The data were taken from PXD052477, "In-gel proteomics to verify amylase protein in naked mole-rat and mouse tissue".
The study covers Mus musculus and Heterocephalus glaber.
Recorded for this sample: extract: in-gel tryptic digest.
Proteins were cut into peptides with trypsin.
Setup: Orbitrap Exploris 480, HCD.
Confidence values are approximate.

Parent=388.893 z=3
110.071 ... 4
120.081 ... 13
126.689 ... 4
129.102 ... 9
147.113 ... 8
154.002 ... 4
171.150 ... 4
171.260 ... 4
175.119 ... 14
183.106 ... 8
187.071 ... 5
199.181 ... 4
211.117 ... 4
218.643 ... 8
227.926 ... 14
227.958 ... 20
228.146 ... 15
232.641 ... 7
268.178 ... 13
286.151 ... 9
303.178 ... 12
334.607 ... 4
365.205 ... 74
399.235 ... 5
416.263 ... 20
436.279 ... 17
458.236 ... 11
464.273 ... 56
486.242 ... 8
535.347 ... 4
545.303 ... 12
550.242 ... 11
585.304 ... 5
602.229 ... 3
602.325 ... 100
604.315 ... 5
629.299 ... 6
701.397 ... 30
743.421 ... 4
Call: ARHVVGEIQR
Confidence: confident
Runners-up: none in contention
Calculated monoisotopic mass: 1163.6523 Da; Explained intensity: 71%; Bond coverage: 8 of 9; Precursor neutral mass: 1163.657 Da
Fragment assignments:
  110.071 imm(H)
  175.119 y1
  183.106 b3++
  187.071 int. GE
  211.117 b2-NH3
  228.146 b2
  232.641 b4++
  286.151 y2-NH3
  303.178 y2
  365.205 b3
  399.235 y3-NH3
  416.263 y3
  436.279 a4
  464.273 b4
  545.303 y4
  585.304 y5-NH3
  602.325 y5
  701.397 y6